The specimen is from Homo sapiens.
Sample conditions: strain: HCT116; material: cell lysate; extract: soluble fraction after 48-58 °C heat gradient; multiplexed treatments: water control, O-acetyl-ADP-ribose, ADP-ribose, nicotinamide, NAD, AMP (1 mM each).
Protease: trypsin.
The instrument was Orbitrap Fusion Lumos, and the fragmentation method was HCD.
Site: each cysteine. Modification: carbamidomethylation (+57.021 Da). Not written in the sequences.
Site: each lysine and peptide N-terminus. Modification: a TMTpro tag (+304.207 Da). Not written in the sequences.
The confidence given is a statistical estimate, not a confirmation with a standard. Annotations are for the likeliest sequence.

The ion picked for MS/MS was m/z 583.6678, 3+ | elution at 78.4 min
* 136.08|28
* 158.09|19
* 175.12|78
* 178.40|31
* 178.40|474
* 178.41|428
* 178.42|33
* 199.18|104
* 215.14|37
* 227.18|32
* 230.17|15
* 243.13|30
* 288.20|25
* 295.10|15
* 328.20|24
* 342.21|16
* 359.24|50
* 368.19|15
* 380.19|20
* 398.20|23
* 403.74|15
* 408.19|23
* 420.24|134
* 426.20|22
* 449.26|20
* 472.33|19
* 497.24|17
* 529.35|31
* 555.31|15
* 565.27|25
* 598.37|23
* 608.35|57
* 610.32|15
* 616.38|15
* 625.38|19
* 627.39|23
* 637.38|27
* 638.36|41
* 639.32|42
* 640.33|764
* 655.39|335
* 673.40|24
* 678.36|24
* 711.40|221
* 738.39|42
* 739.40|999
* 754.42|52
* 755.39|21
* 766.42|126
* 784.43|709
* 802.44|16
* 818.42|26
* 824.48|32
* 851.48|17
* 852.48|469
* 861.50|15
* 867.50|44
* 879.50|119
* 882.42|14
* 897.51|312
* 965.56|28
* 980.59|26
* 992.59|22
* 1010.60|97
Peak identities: nothing assigned
Top candidate: none found
Measured neutral mass: 1747.982 Da